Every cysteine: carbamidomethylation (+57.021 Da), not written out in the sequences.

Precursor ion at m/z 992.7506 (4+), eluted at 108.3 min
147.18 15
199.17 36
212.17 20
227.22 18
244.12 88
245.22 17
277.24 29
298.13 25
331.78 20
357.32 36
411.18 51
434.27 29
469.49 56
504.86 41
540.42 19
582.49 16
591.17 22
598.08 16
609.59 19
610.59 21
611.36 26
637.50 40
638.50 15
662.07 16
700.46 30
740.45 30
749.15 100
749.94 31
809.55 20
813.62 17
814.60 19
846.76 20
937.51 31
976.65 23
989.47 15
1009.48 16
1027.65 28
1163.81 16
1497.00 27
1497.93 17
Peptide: LIPAELPTAEGAAATGAGSDAAMEFEPNEETILETLLPK (confidence 0.90)
PTMs: none | Molecular formula: C174H279N41O62S | Calculated mass: 3966.9660 Da | Precursor mass error: +1.8 ppm | Explained intensity: 43% | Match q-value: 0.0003 | Protein match: ATP synthase gamma chain (atpG, A9W2R2) | Protein positions: 193-231 | Protein's organism: Methylorubrum extorquens | Precursor neutral mass: 3966.973 Da | Stretches of unproven order: P3-L6, P7-A12, A13-E26, P27-E30, T31-L33, E34-L36
Peak annotations: 147.18 -> y1; 244.12 -> y2; 357.32 -> y3; 700.46 -> y6; 1027.65 -> y9; 1497.00 -> y13; 749.15 -> y13++; 227.22 -> b2; 637.50 -> b6; 582.49 -> b12++; 199.17 -> a2; 813.62 -> y7 or y14++; 638.50 -> b6 isotope; 1497.93 -> y13 isotope

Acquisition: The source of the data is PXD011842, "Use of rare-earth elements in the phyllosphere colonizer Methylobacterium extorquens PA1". The sample is from Methylorubrum extorquens PA1. Cells lysed in 8 M urea by sonication, reduced with TCEP, alkylated with iodoacetamide, trypsin-digested, C18-desalted; nanoLC on a 50 cm EASY-Spray C18 column, Orbitrap Fusion DDA top-speed with HCD and ion-trap MS2. Conditions of this sample: strain: PA1; material: bacterial cells. Proteolysis: trypsin. Instrument = Orbitrap Fusion; fragmentation = HCD. Fragment tolerance: 0.5 m/z.